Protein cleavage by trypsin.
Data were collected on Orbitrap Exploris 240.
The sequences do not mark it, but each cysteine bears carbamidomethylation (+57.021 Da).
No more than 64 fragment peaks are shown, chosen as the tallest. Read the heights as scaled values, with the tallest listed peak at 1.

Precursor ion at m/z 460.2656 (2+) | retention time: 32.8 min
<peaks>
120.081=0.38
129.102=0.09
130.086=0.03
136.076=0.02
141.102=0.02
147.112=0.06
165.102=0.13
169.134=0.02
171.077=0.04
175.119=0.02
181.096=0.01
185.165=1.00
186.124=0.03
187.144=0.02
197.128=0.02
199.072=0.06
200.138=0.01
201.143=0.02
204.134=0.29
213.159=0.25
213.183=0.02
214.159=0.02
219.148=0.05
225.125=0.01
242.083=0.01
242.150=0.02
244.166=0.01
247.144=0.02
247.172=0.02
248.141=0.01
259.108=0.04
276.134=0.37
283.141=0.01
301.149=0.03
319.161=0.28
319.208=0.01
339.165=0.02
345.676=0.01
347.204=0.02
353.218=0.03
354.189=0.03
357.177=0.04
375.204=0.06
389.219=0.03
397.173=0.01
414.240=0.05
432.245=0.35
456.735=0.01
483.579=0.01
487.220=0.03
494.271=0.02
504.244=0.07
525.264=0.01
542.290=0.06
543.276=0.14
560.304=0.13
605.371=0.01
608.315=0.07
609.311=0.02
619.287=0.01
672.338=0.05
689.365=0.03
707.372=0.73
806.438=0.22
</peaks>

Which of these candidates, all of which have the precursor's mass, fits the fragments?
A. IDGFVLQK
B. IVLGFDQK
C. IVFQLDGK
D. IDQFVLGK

C, that is, IVFQLDGK.

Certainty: 0.99
Annotated peaks: 120.08 imm. F | 129.10 y1-H2O | 130.09 y1-NH3 | 147.11 y1 | 185.17 a2 | 186.12 y2-H2O | 204.13 y2 | 213.16 b2 | 219.15 internal VF-CO | 242.15 internal QL | 247.14 internal VF | 248.14 internal FQ-CO | 276.13 internal FQ | 301.15 y3-H2O | 319.16 y3 | 345.68 y6-NH3++ | 354.19 y6++ | 357.18 internal QLD | 375.20 internal VFQ | 389.22 internal FQL | 432.25 y4 | 504.24 internal FQLD | 542.29 y5-H2O | 543.28 y5-NH3 | 560.30 y5 | 689.37 y6-H2O | 707.37 y6 | 806.44 y7